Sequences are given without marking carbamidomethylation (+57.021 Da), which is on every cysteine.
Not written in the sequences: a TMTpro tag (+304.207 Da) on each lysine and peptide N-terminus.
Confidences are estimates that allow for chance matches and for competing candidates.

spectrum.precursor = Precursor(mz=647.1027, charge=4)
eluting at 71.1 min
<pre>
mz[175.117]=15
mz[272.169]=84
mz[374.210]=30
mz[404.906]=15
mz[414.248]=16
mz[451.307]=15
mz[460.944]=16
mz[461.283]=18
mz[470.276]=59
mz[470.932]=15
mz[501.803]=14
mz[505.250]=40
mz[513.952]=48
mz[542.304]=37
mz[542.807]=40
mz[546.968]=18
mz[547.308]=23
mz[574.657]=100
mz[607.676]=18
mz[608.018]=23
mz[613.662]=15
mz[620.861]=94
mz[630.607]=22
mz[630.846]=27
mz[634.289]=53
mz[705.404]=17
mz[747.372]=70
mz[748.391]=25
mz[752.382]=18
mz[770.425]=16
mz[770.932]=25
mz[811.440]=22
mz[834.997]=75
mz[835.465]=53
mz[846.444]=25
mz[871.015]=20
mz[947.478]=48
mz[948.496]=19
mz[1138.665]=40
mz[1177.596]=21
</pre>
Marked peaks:
- 175.117: y1 +R
- 374.210: y4 +GAA
- 505.250: y5 +M
- 634.289: y6 +E
- 747.372: y7 +L
- 846.444: y8 +V
- 947.478: y9 +T
- 1177.596: y11 +MV
- 501.803: b6^2
- 620.861: b8^2 +TH
- 414.248: b8^3
- 470.276: b10^3 +PA
- 770.425: b11^2 +M
- 513.952: b11^3
- 546.968: b12^3 +V
- 811.440: b12-NH3^2
- 770.932: b11^2 iso1
Candidates, best first: {"VTLRLDTHPAMVTVLEMGAAR": "fairly confident"}
Calculated mass: 2584.4154 Da | Share of listed intensity explained: 46% | Bond coverage: 11 of 20 | Organism: Homo sapiens | Neutral mass: 2584.382 Da | Order not fixed by the main ion series: V1-D6, T7-H8, P9-A10, G18-A20

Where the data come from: Species in the dataset: Homo sapiens and Bos taurus. Sample details: strain: Expi293; material: cell line tryptic peptides; treatment: Tris quench. The digest was prepared with trypsin. Spectra were acquired by HCD fragmentation; the instrument was Orbitrap Ascend.